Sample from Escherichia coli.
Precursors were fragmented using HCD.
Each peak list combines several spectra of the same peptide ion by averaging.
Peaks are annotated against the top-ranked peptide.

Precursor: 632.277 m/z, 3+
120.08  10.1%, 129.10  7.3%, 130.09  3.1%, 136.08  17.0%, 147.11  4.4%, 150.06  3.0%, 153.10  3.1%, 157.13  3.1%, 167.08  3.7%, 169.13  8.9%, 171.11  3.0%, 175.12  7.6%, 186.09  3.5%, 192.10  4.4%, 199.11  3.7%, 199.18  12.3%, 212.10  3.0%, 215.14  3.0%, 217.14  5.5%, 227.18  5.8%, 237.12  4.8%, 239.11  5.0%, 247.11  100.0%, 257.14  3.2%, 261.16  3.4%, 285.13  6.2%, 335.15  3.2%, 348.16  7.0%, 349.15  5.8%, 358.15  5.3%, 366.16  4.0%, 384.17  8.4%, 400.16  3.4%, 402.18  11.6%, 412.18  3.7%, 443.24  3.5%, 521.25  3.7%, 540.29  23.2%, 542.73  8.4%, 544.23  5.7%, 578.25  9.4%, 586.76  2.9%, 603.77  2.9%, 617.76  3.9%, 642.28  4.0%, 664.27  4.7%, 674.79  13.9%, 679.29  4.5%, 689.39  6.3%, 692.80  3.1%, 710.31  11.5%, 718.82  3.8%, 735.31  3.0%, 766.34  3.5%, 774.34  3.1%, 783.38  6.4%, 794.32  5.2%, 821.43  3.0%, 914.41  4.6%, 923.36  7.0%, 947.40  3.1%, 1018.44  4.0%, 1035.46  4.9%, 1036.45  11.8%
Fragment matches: immonium F (120.08); immonium Y (136.08); y1+ (150.06); internal TP-CO (171.11); internal NA (186.09); internal TP (199.11); a2+ (237.12); internal TH (239.11); y2+ (247.11); internal HF-CO (257.14); internal HF (285.13); y3+ (348.16); b3-H2O+ (384.17); internal HFD (400.16); b3+ (402.18); b10++ (544.23); b11++ (617.76); b5+ (664.27); b12++ (674.79); b13++ (710.31); b6+ (735.31); b14++ (774.34)
Call: YTHFDAGTHGFNAQTPM (99%)
Modified residues: none | Theoretical neutral mass: 1893.8104 Da | Backbone bonds with an ion: 10 of 16 | From protein: UPF0304 protein YfbU (yfbU, P0A8W8) | Location: 117-133 | Protein's organism: Escherichia coli